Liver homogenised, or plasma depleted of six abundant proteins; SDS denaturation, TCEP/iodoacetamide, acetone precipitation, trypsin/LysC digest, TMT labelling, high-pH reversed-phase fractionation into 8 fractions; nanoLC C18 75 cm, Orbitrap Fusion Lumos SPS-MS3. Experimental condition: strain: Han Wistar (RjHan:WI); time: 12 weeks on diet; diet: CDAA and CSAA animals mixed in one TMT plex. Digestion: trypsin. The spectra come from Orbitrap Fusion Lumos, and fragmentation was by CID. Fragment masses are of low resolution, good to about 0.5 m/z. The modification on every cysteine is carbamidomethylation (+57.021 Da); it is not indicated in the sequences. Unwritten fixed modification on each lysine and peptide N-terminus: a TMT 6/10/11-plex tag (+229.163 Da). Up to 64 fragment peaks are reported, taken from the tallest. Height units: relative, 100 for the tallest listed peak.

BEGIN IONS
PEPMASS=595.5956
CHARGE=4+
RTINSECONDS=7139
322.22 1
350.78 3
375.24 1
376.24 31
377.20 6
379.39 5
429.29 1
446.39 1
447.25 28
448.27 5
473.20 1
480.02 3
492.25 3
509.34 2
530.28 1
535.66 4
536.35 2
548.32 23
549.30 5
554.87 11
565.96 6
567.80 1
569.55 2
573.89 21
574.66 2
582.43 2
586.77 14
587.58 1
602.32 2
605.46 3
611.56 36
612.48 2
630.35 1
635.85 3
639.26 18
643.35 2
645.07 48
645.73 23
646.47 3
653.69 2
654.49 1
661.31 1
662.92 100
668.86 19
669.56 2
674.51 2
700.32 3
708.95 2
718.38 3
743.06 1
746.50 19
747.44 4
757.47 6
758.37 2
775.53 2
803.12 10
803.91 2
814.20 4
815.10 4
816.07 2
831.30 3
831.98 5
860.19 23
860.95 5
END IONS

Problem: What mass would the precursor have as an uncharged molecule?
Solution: Neutral mass: 2378.353 Da; formula: (m/z − 1.00728) × 4.

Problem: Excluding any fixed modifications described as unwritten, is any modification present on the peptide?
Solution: None.

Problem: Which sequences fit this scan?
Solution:
#1 HRPQVAVICGSGLGGLTAK 99%

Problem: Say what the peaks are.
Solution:
* 376.24 = y1
* 377.20 = y1 iso1
* 447.25 = y2
* 448.27 = y2 iso1
* 548.32 = y3
* 549.30 = y3 iso1
* 554.87 = b14(3+)
* 573.89 = b15(3+)
* 602.32 = b3-H2O
* 611.56 = b16(3+)
* 645.07 = b17(3+)
* 645.73 = b9(2+)
* 668.86 = b18(3+)
* 674.51 = b10(2+)
* 718.38 = y5
* 746.50 = b12(2+)
* 757.47 = y6-H2O
* 758.37 = y6-H2O iso1
* 803.12 = b13(2+)
* 860.19 = b15(2+)

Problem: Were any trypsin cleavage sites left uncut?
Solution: No.

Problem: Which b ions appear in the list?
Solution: b9, b10, b12, b13, b14, b15, b16, b17 and b18.

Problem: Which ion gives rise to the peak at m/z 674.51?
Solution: At m/z 674.51: b10(2+), corresponding to the first 10 residues (HRPQVAVICG), charge 2+.